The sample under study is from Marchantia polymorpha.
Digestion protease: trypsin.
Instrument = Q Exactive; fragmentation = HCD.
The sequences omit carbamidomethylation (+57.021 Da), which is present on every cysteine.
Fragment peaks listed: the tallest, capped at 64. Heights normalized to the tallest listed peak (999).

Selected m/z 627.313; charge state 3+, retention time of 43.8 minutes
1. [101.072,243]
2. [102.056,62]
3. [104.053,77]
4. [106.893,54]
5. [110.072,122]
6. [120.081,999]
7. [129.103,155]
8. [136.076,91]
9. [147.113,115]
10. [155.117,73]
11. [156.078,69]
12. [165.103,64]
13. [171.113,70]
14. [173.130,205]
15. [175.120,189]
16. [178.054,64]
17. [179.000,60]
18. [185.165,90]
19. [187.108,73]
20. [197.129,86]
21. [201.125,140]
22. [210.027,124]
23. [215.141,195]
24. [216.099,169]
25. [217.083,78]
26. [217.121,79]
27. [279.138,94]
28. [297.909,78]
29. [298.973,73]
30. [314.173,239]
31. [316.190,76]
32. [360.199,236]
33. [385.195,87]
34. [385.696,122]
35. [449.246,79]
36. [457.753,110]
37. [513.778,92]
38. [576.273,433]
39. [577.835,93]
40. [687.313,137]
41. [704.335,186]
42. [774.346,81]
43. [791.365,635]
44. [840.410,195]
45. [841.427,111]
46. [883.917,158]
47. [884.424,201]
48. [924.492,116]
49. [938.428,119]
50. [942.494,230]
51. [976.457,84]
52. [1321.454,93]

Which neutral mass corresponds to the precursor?
The expression (m/z − 1.00728) × 3 evaluates to 1878.917 Da.

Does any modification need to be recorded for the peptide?
No, none to report.

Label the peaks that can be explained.
immonium Q: 101.072
immonium E: 102.056
immonium F: 120.081
a(2): 173.130
y(1): 175.120
b(2): 201.125
int NT: 216.099
int SE: 217.083
y(3): 360.199
y(5): 576.273
y(6)-NH3: 687.313
y(6): 704.335
y(7)-NH3: 774.346
y(7): 791.365
y(15)++: 840.410
y(16)++: 883.917
y(16)++ isotope: 884.424
b(9)-H2O: 924.492
y(8): 938.428
b(9): 942.494

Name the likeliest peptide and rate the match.
  LSALRGENTFSQSEGQR 99%

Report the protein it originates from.
Large ribosomal subunit protein uL2m (rpl2, A0A2Z6DTC4), residues 191 to 207.

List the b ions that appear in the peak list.
b2 and b9.